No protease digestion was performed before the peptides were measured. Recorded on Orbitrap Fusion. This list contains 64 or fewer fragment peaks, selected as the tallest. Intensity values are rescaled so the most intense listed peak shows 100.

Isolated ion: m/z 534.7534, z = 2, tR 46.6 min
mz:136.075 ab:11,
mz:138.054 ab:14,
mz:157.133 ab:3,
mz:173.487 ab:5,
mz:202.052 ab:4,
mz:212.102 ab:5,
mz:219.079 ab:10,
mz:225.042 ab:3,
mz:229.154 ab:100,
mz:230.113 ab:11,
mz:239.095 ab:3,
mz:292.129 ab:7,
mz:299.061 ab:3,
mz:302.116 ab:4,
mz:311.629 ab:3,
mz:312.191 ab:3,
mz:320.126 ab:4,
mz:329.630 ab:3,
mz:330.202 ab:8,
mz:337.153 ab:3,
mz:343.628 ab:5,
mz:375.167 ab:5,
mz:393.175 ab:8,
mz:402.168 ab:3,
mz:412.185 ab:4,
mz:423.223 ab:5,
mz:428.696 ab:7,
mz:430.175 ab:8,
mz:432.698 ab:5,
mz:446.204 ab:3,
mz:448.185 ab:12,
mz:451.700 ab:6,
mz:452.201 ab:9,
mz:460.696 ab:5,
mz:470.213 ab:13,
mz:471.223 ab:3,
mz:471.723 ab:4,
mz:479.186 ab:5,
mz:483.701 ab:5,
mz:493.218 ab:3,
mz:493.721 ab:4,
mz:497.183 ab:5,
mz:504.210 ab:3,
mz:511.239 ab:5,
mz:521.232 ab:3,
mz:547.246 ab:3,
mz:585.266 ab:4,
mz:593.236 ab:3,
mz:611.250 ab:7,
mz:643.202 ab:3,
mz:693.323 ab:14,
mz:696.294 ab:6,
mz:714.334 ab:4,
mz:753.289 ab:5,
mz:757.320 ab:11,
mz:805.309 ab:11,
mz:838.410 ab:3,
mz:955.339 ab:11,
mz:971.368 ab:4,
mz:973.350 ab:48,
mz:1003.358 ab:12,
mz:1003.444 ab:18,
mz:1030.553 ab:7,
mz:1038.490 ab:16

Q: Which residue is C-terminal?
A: Leucine or isoleucine, symbol L/I.

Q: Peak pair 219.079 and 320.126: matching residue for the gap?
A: Between the peaks lies a gap of 101.047, matching threonine (T), for which the residue mass is 101.048.

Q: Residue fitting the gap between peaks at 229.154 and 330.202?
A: A difference of 101.048 is observed; it matches threonine (T), residue mass 101.048.

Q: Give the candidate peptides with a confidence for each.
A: AM[+15.9949]TQYQTPL
Confidence: 0.99

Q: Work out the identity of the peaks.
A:
m/z 229.154: y2
m/z 448.185: b4
m/z 136.075: imm Y
m/z 219.079: b2
m/z 330.202: y3
m/z 430.175: b4-H2O
m/z 393.175: int(TQY)
m/z 611.250: b5
m/z 292.129: a3
m/z 375.167: int(TQY-H2O)
m/z 320.126: b3
m/z 302.116: b3-H2O
m/z 547.246: b5-CH4SO
m/z 593.236: b5-H2O
m/z 521.232: int(TQYQ)
m/z 312.191: y3-H2O